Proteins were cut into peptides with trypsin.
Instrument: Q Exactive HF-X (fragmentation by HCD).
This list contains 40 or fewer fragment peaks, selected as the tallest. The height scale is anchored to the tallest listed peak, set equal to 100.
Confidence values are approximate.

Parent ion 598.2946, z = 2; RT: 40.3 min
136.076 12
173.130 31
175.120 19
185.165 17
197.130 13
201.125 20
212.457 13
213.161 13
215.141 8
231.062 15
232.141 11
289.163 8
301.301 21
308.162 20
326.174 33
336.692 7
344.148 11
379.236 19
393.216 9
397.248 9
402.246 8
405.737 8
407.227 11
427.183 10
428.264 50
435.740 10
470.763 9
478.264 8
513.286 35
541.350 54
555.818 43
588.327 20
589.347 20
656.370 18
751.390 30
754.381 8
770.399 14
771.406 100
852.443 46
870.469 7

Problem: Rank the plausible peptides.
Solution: DDITYWLNR
Assignment confidence: confident

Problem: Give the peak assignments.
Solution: 175.120 y1, 289.163 y2, 402.246 y3, 588.327 y4, 751.390 y5, 852.443 y6, 231.062 b2, 344.148 b3, 427.183 b4-H2O, 136.076 immonium Y

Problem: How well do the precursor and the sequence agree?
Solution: The expected m/z is 598.2907, making the error +6.4 ppm.

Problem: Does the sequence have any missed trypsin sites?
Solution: No, none.